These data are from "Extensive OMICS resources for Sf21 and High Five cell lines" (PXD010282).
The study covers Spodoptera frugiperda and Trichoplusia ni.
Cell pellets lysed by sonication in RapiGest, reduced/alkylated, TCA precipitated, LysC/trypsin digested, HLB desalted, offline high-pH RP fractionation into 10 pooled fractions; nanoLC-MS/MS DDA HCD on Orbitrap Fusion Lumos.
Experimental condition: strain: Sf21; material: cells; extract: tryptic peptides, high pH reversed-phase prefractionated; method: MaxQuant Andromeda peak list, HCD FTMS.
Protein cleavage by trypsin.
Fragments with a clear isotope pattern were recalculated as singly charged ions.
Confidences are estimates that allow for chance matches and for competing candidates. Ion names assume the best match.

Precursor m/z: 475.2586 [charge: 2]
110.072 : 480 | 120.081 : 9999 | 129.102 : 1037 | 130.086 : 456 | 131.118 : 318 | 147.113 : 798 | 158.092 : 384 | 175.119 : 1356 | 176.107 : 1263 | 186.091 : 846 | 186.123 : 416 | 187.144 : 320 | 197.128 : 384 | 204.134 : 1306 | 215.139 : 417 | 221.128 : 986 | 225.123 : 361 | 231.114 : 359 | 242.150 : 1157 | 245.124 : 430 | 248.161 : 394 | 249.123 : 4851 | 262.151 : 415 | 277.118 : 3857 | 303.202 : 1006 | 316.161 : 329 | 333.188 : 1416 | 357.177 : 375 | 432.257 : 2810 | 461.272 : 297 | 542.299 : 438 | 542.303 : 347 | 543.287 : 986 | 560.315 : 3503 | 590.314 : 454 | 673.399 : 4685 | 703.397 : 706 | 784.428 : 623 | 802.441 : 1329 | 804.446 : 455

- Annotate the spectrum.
  - imm(F), 120.08
- y1-NH3, 158.09
- y1, 175.12
- int IQ, 242.15
- y2-NH3, 245.12
- a2, 249.12
- y2, 262.15
- b2, 277.12
- y3-NH3, 316.16
- y3, 333.19
- y4, 432.26
- y5-H2O, 542.30
- y5-NH3, 543.29
- y5, 560.32
- y6, 673.40
- y7-H2O, 784.43
- y7, 802.44

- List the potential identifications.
  #1 FEIQVASR [high]

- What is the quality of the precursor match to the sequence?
  Referenced to the computed m/z of 475.2587, the error is -0.2 ppm.